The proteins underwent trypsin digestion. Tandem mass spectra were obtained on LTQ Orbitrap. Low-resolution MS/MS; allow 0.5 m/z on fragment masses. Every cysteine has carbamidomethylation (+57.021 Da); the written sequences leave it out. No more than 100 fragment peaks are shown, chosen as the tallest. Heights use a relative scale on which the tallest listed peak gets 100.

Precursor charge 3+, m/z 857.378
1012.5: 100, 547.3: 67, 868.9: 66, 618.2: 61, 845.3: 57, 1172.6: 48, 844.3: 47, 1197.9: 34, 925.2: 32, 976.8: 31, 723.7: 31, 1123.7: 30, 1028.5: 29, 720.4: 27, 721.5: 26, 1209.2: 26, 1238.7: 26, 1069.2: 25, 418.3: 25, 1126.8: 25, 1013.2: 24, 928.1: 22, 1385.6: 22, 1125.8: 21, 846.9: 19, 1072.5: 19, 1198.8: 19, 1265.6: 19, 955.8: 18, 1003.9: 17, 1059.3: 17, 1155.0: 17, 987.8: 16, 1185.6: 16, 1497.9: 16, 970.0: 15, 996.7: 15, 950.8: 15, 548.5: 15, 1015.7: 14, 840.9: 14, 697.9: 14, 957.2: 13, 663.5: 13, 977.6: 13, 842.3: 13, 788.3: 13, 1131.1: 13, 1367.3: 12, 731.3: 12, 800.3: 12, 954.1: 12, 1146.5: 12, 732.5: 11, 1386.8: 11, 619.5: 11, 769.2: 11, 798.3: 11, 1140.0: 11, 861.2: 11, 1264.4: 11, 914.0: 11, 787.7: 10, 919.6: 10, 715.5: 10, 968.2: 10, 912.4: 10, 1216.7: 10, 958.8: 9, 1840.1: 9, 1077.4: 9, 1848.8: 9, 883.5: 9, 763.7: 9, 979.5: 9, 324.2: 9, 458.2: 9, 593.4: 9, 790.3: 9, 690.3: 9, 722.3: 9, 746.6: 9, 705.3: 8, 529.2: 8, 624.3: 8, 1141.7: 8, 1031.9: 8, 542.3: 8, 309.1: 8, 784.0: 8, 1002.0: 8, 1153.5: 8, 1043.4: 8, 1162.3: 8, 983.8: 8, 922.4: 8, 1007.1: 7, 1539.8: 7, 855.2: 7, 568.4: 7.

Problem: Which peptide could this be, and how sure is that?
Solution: LLEADPDELELFDS[Phospho]GDLAEQDR 0.99

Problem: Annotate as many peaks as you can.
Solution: 418.3 y3; 547.3 y4; 618.2 y5; 731.3 y6; 1185.6 y10; 593.4 y10 2+; 723.7 y12 2+; 844.3 y14 2+; 1072.5 y18 2+; 1172.6 y20 2+; 542.3 b5; 883.5 b8; 996.7 b9; 1125.8 b10; 1238.7 b11; 976.8 b17 2+; 1012.5 b18 2+; 1077.4 b19 2+; 1059.3 y19-H3PO4 2+; 1123.7 y20-H3PO4 2+; 928.1 b17-H3PO4 2+; 968.2 b17-H2O 2+; 548.5 y4 M+1

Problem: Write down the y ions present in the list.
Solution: y3, y4, y5, y6, y10, y12, y14, y18 and y20.

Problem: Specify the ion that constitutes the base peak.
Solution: The signal at m/z 1012.5 is annotated b18 2+: the first 18 residues (LLEADPDELELFDSGDLA), charge 2+.

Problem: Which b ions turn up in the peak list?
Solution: b5, b8, b9, b10, b11, b17, b18 and b19.